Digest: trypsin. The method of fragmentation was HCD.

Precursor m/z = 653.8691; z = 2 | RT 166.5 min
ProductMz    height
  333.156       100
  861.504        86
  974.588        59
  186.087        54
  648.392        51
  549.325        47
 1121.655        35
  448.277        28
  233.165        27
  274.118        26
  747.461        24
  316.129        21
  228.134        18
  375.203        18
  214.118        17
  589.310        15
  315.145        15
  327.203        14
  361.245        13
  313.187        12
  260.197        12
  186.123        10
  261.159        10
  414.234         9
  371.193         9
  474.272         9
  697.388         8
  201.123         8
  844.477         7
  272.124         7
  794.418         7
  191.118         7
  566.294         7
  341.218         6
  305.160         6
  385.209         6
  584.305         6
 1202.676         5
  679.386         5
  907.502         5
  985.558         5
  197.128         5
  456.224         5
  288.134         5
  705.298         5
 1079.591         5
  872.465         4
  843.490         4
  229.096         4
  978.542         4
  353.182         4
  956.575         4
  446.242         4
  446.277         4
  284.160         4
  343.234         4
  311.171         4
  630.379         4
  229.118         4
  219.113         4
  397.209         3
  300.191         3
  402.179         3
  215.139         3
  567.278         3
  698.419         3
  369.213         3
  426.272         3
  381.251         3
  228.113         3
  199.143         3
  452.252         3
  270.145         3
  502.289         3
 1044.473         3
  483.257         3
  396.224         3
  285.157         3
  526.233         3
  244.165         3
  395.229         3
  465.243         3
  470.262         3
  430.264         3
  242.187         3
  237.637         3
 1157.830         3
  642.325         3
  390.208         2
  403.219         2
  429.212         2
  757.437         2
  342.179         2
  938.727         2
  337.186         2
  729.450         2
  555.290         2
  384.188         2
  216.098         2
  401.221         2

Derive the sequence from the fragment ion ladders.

At charge 2+, a precursor m/z of 653.8691 gives a neutral mass of 1305.724 Da.

y series, read from the C-terminus, beginning at water plus a proton (19.018):
y2 260.197: +241.179 = maybe K + L/I; order not shown
y3 361.245: +101.048 = T
y4 448.277: +87.032 = S
y5 549.325: +101.048 = T
y6 648.392: +99.067 = V
y7 747.461: +99.069 = V
y8 861.504: +114.043 = N
y9 974.588: +113.084 = L/I
y10 1121.655: +147.067 = F
Delta mass, final y ion to intact peptide (MH+): 185.08 = maybe A + N, or G + Q; order not shown

For the b series, read from the N-terminus and start from a proton (1.007):
b2 186.087: +185.080 = maybe A + N, or G + Q; order not shown
b3 333.156: +147.069 = F
b4 446.242: +113.086 = L/I

From these steps alone: [gap 185.080]FLNVVTST[gap 241.179]. I and L are not distinguished.

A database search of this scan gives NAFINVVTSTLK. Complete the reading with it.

The gap of 185.080 is NA, calculated 185.080.
The gap of 241.179 is LK, calculated 241.179.
Total: 1305.729 Da calculated, 1305.724 Da from the precursor.

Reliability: high
Peak annotations: b3 (333.156); y8 (861.504); y9 (974.588); b2 (186.087); y6 (648.392); y5 (549.325); y10 (1121.655); y4 (448.277); int. FI-CO (233.165); y7 (747.461); b3-NH3 (316.129); int. IN (228.134); int. FIN (375.203); int. NV (214.118); b3-H2O (315.145); int. INV (327.203); y3 (361.245); int. NVV (313.187); y2 (260.197); int. NV-CO (186.123); int. FI (261.159); int. NVVT (414.234); int. FINV (474.272); int. VT (201.123); y8-NH3 (844.477); int. AF-CO (191.118); a3 (305.160); int. TL-H2O (197.128); y8-H2O (843.490); y9-H2O (956.575); b4 (446.242); y3-H2O (343.234); y6-H2O (630.379); int. AF (219.113); int. VVT (300.191); int. TL (215.139); int. INVV (426.272); int. VV (199.143); y4-H2O (430.264); y2-H2O (242.187); b6-NH3 (642.325); int. TSTL (403.219); b4-NH3 (429.212); y7-H2O (729.450)